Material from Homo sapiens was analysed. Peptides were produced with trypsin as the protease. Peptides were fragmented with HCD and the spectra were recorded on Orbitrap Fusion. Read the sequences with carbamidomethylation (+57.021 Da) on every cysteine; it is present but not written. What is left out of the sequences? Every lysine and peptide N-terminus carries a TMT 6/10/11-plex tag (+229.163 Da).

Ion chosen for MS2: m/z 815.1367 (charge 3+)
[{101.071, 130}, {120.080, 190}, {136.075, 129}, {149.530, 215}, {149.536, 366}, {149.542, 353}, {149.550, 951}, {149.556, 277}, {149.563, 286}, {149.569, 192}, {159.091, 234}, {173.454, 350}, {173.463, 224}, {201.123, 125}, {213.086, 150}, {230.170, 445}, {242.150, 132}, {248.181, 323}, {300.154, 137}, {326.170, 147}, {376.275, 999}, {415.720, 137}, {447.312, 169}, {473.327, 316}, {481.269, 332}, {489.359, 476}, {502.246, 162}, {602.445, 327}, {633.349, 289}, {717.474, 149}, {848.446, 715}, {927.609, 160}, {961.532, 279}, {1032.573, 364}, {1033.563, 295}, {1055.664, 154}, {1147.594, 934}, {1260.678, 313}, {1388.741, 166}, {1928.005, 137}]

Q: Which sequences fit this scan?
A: QFQSQLADLQQLPDILK (confidence 0.99)

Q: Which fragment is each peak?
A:
m/z 101.071: Q immonium
m/z 120.080: F immonium
m/z 213.086: PD internal
m/z 230.170: tag ion
m/z 242.150: QL internal
m/z 300.154: LAD internal
m/z 326.170: LPD internal
m/z 376.275: y1
m/z 489.359: y2
m/z 602.445: y3
m/z 633.349: b3
m/z 717.474: y4
m/z 848.446: b5
m/z 927.609: y6
m/z 961.532: b6
m/z 1032.573: b7
m/z 1055.664: y7
m/z 1147.594: b8
m/z 1260.678: b9
m/z 1388.741: b10

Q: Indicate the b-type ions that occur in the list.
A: b3, b5, b6, b7, b8, b9 and b10.